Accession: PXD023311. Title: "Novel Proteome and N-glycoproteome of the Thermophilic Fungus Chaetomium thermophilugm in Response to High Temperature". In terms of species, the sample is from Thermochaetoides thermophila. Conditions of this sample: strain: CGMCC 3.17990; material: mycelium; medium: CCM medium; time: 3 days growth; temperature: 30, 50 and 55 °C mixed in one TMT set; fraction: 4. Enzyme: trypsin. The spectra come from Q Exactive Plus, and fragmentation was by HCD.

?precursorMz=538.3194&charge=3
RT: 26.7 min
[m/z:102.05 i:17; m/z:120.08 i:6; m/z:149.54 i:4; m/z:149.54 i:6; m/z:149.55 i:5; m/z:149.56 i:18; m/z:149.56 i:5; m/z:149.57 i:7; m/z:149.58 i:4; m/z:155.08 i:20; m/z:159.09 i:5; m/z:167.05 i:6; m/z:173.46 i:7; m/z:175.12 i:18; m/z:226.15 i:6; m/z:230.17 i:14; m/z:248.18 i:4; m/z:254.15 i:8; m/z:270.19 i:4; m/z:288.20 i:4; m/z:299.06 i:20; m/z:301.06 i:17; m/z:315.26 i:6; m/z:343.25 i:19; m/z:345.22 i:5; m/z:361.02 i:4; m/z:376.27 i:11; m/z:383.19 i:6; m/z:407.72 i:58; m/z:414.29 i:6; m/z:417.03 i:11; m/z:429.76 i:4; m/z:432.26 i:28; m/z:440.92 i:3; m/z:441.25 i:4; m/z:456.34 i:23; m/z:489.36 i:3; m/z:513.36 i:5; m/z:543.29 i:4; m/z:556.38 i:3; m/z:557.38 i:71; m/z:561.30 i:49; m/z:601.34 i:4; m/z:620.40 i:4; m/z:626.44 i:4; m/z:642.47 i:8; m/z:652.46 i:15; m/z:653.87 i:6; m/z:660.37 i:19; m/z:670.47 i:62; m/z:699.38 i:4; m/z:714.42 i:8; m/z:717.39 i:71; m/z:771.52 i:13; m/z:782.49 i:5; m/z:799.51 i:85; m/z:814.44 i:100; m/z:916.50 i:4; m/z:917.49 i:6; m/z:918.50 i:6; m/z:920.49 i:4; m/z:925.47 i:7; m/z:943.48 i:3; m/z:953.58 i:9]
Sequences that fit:
  [TMT6plex]-LITLEPGVESAVR - 0.99
PTMs: a TMT 6/10/11-plex tag on the N-terminus; Calculated mass: 1611.9399 Da; Error: -2.2 ppm; Cleavages seen: 11 of 12; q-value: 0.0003; Protein: Sorting nexin-4 (CTHT_0073420, G0SHU6); Location: 277-289; Measured neutral mass: 1611.936 Da; Residues the ladder does not order: A11-V12
Explained peaks: 102.05 -> imm E; 155.08 -> int PG; 175.12 -> y1; 230.17 -> cleaved tag; 254.15 -> int PGV; 315.26 -> a1; 343.25 -> b1; 345.22 -> y3; 383.19 -> int EPGV; 407.72 -> y8²⁺; 432.26 -> y4; 456.34 -> b2; 543.29 -> y5-H2O; 557.38 -> b3; 561.30 -> y5; 642.47 -> a4; 652.46 -> b4-H2O; 660.37 -> y6; 670.47 -> b4; 699.38 -> y7-H2O; 717.39 -> y7; 771.52 -> a5; 799.51 -> b5; 814.44 -> y8; 925.47 -> y9-H2O; 943.48 -> y9; 953.58 -> b7